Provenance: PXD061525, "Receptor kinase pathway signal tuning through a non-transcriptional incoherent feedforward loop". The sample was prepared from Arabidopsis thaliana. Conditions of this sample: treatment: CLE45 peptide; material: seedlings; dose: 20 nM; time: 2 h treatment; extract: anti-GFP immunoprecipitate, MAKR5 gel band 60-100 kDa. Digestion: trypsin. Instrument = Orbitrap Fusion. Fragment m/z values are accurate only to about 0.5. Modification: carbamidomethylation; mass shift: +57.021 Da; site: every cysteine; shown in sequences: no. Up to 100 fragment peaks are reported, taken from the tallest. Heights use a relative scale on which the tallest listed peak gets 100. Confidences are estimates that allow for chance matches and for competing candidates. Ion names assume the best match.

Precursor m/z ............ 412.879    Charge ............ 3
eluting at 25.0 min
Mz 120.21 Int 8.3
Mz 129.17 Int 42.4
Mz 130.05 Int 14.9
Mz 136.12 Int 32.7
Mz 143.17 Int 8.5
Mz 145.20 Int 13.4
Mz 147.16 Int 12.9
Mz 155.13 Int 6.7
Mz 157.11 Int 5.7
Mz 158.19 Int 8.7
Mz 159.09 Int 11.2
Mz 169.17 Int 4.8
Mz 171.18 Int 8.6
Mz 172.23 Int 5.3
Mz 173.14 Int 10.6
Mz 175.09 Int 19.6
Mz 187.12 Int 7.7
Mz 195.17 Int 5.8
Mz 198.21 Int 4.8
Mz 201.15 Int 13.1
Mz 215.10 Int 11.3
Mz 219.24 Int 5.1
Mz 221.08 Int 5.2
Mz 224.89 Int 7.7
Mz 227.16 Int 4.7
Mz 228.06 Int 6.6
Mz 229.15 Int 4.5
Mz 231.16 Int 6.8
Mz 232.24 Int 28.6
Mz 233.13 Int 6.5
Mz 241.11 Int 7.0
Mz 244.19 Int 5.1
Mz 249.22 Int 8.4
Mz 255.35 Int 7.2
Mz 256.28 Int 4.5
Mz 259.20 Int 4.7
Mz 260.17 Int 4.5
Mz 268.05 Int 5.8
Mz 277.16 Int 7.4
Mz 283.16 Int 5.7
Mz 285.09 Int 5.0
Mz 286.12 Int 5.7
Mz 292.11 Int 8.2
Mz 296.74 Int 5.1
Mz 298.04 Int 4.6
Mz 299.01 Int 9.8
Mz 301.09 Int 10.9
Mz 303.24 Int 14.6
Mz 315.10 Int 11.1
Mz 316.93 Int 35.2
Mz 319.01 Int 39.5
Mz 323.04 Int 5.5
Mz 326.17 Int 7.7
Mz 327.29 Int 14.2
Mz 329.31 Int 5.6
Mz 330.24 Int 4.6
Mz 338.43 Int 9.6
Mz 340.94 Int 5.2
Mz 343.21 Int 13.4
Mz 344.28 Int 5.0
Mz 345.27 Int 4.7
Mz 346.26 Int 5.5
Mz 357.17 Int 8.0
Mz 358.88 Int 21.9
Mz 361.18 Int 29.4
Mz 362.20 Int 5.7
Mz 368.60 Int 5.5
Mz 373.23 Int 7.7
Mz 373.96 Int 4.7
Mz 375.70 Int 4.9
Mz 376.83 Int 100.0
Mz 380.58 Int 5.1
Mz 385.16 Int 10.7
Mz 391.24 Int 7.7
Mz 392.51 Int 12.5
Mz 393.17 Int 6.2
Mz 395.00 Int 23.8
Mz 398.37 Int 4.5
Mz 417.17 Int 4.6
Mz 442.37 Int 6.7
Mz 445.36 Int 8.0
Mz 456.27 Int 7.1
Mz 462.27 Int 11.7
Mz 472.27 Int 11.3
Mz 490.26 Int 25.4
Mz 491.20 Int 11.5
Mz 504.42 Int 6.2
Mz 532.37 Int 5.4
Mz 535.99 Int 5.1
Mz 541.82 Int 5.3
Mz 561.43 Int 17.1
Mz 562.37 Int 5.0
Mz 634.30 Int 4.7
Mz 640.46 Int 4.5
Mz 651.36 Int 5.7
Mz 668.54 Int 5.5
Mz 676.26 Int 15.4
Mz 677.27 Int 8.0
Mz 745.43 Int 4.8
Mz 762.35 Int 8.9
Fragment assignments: y1 (175.09) | y3 (361.18) | y4 (490.26) | y6 (676.26) | b2 (292.11) | b3 (391.24) | b4 (462.27) | b5 (561.43) | y2-NH3 (215.10) | y3-H2O (343.21) | b3-H2O (373.23) | Y immonium (136.12) | y3 isotope (362.20) | b5 isotope (562.37) | y6 isotope (677.27)
Proposed peptides:
1) YKVAVDAEEGR - almost certain
Mods: none | Chemical formula: C53H85N15O19 | Calculated mass: 1235.6146 Da | Bond coverage: 7 of 10 | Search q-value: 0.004 | Observed mass: 1235.615 Da | Residues whose order the peaks leave open: Y1-K2, D6-A7, E9-G10